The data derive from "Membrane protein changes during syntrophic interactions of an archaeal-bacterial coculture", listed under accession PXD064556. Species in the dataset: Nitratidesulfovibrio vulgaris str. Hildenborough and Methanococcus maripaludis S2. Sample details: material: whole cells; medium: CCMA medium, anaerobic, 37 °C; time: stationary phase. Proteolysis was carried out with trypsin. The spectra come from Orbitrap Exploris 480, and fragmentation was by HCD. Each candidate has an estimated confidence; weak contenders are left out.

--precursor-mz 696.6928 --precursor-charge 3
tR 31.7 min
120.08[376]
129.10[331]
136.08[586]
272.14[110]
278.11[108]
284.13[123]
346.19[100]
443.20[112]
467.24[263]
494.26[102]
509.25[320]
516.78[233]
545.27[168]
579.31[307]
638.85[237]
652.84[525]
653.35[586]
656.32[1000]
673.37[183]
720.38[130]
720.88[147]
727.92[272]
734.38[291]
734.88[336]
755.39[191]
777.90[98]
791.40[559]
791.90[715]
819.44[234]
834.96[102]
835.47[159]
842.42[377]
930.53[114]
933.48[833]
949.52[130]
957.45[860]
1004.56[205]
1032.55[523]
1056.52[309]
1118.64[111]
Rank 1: VLRTEGYNVVDSVFYNGR (prob. 99%)
Modifications: none | Elemental formula: C93H142N26O29 | Calculated monoisotopic mass: 2087.0436 Da | Matched intensity: 52% | Cleavages seen: 9 of 17 | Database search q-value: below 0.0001 | Protein: Uncharacterized protein (DVU_2652, Q728F1) | Location: 134-151 | Order not fixed by the main ion series: V1-Y7, N16-R18
Peaks accounted for:
mz,ion
120.08,imm F
136.08,imm Y
278.11,int YN
346.19,y3
467.24,b8++
509.25,y4
516.78,b9++
656.32,y5
755.39,y6
819.44,b7
842.42,y7
933.48,b8
957.45,y8
1004.56,a9
1032.55,b9
1056.52,y9